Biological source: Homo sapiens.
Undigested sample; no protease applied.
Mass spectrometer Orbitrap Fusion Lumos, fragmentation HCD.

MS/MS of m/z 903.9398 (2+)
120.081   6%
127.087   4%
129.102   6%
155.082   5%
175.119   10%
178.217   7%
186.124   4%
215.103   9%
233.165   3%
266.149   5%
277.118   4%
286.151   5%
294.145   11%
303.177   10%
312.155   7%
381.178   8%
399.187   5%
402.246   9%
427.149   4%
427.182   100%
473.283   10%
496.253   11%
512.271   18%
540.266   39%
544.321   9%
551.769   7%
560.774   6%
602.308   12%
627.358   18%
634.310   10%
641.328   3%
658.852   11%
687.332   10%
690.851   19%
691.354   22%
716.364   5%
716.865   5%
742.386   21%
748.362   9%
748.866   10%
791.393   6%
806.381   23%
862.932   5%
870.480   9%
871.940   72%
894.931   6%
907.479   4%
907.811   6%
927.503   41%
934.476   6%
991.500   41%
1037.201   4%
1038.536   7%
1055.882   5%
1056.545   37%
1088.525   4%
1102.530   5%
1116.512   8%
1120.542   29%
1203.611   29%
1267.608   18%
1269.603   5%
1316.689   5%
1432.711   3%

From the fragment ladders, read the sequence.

The neutral mass calculated from the precursor m/z 903.9398 and charge 2+ is 1805.865 Da.

Here is the y series, read from the C-terminus and starting from water plus a proton (19.018):
y1 175.119: +156.101 = R
y2 303.177: +128.058 = Q
y3 402.246: +99.069 = V
y4 473.283: +71.037 = A
y5 544.321: +71.038 = A
y6 691.354: +147.033 = M(+15.99)
y7 806.381: +115.027 = D
y8 934.476: +128.095 = K
y9 991.500: +57.024 = G
y10 1120.542: +129.042 = E
y11 1267.608: +147.066 = F
Going from the last y ion to the whole peptide (MH+): 539.26 = a stretch that the mass alone does not identify

b series (read from the N-terminus; start 1.007, a proton):
b(n) 312.155: +311.148 = a stretch that the mass alone does not identify
b(n) 427.182: +115.027 = D
b(n) 540.266: +113.084 = L/I
b(n) 687.332: +147.066 = F
b(n) 1116.512: +429.180 = a stretch that the mass alone does not identify

Together the steps give <311.148>DLFEGKDM[Oxidation]AAVQR, with each open stretch written as its mass. Any L could be I.

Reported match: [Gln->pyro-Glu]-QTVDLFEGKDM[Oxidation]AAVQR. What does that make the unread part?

Gap 311.148 -> [Gln->pyro-Glu]-QTV (311.148)
Whole peptide: calculated 1805.862 Da, measured 1805.865.

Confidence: firm
Ion assignments: 120.081 -> F immonium, 175.119 -> y1, 186.124 -> internal-GK, 215.103 -> internal-VD, 277.118 -> internal-FE, 286.151 -> y2-NH3, 294.145 -> b3-H2O, 303.177 -> y2, 312.155 -> b3, 399.187 -> a4, 402.246 -> y3, 427.182 -> b4, 473.283 -> y4, 496.253 -> y9++, 512.271 -> a5, 540.266 -> b5, 544.321 -> y5, 551.769 -> y10-H2O++, 560.774 -> y10++, 602.308 -> y11-CH4SO++, 627.358 -> y6-CH4SO, 634.310 -> y11++, 658.852 -> y12-CH4SO++, 687.332 -> b6, 690.851 -> y12++, 691.354 -> y6, 716.364 -> y13-CH4SO++, 716.865 -> y13-CH4SO++ iso1, 742.386 -> y7-CH4SO, 748.362 -> y13++, 748.866 -> y13++ iso1, 806.381 -> y7, 870.480 -> y8-CH4SO, 871.940 -> parent-CH4SO++, 894.931 -> parent-H2O++, 927.503 -> y9-CH4SO, 934.476 -> y8, 991.500 -> y9, 1056.545 -> y10-CH4SO, 1088.525 -> a10, 1102.530 -> y10-H2O, 1116.512 -> b10, 1120.542 -> y10, 1203.611 -> y11-CH4SO, 1267.608 -> y11, 1316.689 -> y12-CH4SO